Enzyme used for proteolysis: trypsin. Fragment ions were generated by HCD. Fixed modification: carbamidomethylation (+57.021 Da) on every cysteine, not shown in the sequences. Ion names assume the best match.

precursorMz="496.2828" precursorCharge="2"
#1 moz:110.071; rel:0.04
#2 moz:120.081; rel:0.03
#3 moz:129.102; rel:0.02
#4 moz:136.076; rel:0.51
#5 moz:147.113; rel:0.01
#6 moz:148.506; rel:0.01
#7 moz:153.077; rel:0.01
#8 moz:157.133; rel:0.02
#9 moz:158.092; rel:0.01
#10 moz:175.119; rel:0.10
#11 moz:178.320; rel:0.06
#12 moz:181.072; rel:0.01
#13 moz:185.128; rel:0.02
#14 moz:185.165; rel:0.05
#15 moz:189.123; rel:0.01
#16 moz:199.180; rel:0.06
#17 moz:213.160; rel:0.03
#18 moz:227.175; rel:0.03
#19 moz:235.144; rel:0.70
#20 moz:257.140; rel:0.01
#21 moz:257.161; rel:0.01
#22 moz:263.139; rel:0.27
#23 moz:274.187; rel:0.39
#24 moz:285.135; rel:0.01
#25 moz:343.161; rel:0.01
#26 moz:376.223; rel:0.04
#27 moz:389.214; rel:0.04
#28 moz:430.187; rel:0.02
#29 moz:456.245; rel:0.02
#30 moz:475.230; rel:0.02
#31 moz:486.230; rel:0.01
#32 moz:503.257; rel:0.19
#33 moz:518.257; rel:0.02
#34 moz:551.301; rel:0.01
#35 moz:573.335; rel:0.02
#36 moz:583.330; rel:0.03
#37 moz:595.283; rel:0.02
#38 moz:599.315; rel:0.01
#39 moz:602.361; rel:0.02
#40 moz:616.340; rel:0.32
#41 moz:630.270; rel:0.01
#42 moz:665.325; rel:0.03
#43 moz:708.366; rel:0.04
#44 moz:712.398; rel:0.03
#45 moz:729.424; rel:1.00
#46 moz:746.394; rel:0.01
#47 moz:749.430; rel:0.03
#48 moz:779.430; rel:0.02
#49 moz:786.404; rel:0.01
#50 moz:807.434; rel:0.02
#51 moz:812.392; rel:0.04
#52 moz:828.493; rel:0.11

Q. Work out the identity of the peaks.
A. 175.119: y1+, 274.187: y2+, 389.214: y3+, 503.257: y4+, 616.340: y5+, 729.424: y6+, 828.493: y7+, 263.139: b2+, 376.223: b3+, 158.092: y1-NH3+, 257.161: y2-NH3+, 486.230: y4-NH3+, 599.315: y5-NH3+, 712.398: y6-NH3+, 235.144: a2+, 185.165: int VL-CO, 199.180: int LL-CO, 213.160: int VL, 227.175: int LL, 343.161: int LND, 456.245: int LLND, 136.076: Y immonium

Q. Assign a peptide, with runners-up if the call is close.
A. YVLLNDVR - very strong, 99%

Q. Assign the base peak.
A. m/z 729.424 is y6+: the last 6 residues (LLNDVR), charge 1+.

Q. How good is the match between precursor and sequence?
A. Error in ppm: +1.2 (calculated m/z 496.2822).

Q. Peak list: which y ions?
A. y1, y2, y3, y4, y5, y6 and y7.